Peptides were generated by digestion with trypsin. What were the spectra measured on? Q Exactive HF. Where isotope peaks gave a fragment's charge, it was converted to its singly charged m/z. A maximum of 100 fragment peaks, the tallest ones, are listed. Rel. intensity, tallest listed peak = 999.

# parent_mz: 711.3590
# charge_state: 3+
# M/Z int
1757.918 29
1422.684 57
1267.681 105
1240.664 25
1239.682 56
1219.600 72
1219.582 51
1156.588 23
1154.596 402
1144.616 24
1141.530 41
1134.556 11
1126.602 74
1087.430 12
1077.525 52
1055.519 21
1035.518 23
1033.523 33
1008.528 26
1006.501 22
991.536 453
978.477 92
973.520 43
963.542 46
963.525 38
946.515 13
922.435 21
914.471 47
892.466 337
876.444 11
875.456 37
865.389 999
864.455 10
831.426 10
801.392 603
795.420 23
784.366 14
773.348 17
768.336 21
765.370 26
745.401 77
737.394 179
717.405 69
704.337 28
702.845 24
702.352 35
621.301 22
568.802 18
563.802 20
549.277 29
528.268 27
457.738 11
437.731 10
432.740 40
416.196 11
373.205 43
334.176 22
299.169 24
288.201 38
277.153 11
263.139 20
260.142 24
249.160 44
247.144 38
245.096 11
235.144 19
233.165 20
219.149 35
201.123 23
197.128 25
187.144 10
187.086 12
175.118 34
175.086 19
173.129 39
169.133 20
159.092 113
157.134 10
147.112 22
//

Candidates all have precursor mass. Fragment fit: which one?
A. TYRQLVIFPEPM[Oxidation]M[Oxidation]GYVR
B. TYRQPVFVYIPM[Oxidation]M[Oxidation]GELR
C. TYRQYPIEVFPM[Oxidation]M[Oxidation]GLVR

Answer: B

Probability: 99%
Identified fragments: 865.389 is y7, 801.392 is y7-CH4SO, 991.536 is b8, 1154.596 is b9, 892.466 is b7, 1267.681 is b10, 978.477 is y8, 745.401 is b6, 1126.602 is a9, 717.405 is a6, 1239.682 is a10, 914.471 is y8-CH4SO, 963.542 is a8, 249.160 is internal YI-CO, 373.205 is b6++, 973.520 is b8-H2O, 1141.530 is y9, 247.144 is internal VF, 288.201 is y2, 219.149 is internal VF-CO, 175.118 is y1, 549.277 is b4, 704.337 is y6-CH4SO, 197.128 is internal PV, 621.301 is y5, 768.336 is y6, 169.133 is internal PV-CO, 263.139 is internal VY, 235.144 is internal VY-CO, 568.802 is b9-H2O++, 277.153 is internal YI, 245.096 is internal PM[Oxidation], 437.731 is b7-H2O++